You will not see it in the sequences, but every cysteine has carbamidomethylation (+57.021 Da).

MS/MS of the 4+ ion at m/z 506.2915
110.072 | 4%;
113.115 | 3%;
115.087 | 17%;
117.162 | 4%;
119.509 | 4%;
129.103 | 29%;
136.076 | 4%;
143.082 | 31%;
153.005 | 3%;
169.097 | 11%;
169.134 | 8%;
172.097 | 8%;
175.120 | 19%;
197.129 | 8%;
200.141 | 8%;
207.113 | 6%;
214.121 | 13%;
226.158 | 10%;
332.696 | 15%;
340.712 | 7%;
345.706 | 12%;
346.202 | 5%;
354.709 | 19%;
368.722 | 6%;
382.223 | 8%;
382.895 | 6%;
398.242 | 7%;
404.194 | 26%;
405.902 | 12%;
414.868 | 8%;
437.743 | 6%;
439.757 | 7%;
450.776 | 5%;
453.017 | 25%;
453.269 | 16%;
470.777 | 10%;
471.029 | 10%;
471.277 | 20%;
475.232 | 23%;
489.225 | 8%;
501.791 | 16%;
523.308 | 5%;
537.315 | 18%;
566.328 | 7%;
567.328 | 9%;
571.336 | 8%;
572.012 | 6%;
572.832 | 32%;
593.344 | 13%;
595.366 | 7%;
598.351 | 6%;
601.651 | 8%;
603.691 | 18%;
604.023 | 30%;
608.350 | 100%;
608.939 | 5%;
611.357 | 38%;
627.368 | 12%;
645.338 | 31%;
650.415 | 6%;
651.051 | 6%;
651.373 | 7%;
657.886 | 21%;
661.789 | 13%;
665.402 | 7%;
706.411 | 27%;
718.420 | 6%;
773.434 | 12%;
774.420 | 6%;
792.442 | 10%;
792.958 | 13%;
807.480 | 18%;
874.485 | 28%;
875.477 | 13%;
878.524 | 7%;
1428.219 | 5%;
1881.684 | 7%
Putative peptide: AAAPKATPVAAAKTKGLAGGDR 99%
Matched intensity: 75% | Cleavages seen: 16 of 21 | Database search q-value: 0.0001 | Taxon: Homo sapiens | Residues whose order the peaks leave open: K5-T7, G16-L17, G19-D21
Assignments: 175.120 (y1), 404.194 (y4), 475.232 (y5), 645.338 (y7), 773.434 (y8), 874.485 (y9), 437.743 (y9^2), 501.791 (y10^2), 537.315 (y11^2), 572.832 (y12^2), 382.223 (y12^3), 608.350 (y13^2), 405.902 (y13^3), 657.886 (y14^2), 706.411 (y15^2), 471.277 (y15^3), 571.336 (y18^3), 603.691 (y19^3), 453.017 (y19^4), 627.368 (y20^3), 470.777 (y20^4), 651.051 (y21^3), 143.082 (b2), 214.121 (b3), 611.357 (b7), 354.709 (b8^2), 807.480 (b9), 878.524 (b10), 439.757 (b10^2), 593.344 (b7-H2O), 345.706 (b8-H2O^2), 346.202 (b8-NH3^2), 566.328 (b13-NH3^2), 115.087 (a2), 169.097 (internal AP), 169.134 (internal PV-CO), 197.129 (internal PV), 200.141 (internal KA), 226.158 (internal PK), 398.242 (internal PKAT), 453.269 (y19^4 isotope), 471.029 (y20^4 isotope), 604.023 (y19^3 isotope)

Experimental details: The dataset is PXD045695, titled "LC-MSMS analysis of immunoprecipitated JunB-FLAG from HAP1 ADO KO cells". The sample is from Homo sapiens. Recorded for this sample: strain: HAP1; material: cells; genotype: ADO knockout, transfected with JUNB-FLAG plasmid; health: chronic myelogenous leukemia derived cell line; treatment: non-targeting control siRNA; dose: 25 nM siRNA; medium: IMDM; extract: JUNB-FLAG immunoprecipitation (Flag-Trap), Arg-C digest. The instrument was Orbitrap Eclipse, and the fragmentation method was HCD.